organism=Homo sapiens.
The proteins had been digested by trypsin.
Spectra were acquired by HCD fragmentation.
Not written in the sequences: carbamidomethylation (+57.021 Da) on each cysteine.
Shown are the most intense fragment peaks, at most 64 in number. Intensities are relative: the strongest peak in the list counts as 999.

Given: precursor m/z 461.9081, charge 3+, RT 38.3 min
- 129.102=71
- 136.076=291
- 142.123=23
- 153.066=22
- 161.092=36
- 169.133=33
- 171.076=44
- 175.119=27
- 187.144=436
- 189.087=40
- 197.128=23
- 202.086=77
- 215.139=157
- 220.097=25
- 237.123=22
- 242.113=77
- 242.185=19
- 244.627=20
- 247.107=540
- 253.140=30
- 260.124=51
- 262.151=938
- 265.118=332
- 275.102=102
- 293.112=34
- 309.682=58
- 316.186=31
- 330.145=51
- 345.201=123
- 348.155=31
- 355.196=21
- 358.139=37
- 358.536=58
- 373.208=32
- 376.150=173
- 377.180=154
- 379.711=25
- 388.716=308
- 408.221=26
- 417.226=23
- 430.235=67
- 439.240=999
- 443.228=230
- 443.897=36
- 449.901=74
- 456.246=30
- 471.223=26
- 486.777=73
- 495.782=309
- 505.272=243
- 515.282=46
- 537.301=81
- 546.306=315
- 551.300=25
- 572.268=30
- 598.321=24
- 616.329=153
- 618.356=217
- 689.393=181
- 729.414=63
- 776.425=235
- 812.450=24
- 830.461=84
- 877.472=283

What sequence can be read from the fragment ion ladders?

Precursor m/z 461.9081 at 3+ works out to 1382.702 Da neutral mass.

y series, read from the C-terminus, beginning at water plus a proton (19.018):
y1 175.119: +156.101 = R
y2 262.151: +87.032 = S
y3 377.180: +115.029 = D
y4 505.272: +128.092 = K
y5 618.356: +113.084 = L/I
y6 689.393: +71.037 = A
y7 776.425: +87.032 = S
y8 877.472: +101.047 = T
What remains between the final y ion and the whole peptide (MH+)? 506.24 = a stretch of undetermined residues

That gives [506.24]TSALKDSR; these steps do not settle the rest. I and L are not distinguished.

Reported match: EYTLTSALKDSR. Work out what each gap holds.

EYTL accounts for the 506.24 gap (calc. 506.238).
Its calculated mass is 1382.704 Da, and the precursor gives 1382.702.

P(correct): 0.99
Matched peaks:
- 136.076: immonium Y
- 161.092: internal-TS-CO
- 171.076: internal-TS-H2O
- 175.119: y1
- 187.144: internal-TL-CO
- 189.087: internal-TS
- 197.128: internal-TL-H2O
- 215.139: internal-TL
- 242.113: internal-TSA-H2O
- 242.185: internal-LK
- 244.627: y4-NH3^2+
- 253.140: y4^2+
- 260.124: internal-TSA
- 262.151: y2
- 265.118: a2
- 275.102: b2-H2O
- 293.112: b2
- 309.682: y5^2+
- 316.186: internal-TLT
- 345.201: y6^2+
- 373.208: internal-LTSA
- 376.150: b3-H2O
- 377.180: y3
- 379.711: y7-H2O^2+
- 388.716: y7^2+
- 430.235: y8-H2O^2+
- 439.240: y8^2+
- 486.777: y9-H2O^2+
- 495.782: y9^2+
- 505.272: y4
- 537.301: y10-H2O^2+
- 546.306: y10^2+
- 618.356: y5
- 689.393: y6
- 776.425: y7
- 877.472: y8